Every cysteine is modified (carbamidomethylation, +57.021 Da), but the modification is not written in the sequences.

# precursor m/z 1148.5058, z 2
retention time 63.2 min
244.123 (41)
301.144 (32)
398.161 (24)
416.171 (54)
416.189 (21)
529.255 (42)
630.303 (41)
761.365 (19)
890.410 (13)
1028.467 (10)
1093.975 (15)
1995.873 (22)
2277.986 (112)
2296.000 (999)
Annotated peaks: 244.123 [y(2)]; 301.144 [y(3)]; 416.171 [y(4)]; 529.255 [y(5)]; 630.303 [y(6)]; 761.365 [y(7)]; 1995.873 [b(18)]; 398.161 [y(4)-H2O]
Leading candidate: SGIMCTIHAYTGDQMTLDGPQ (strong)
Error: +0.0 ppm; Explained intensity: 19%; Bonds covered: 6 of 20; Residues the ladder does not order: S1-Q14, P20-Q21

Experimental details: The protease used was trypsin.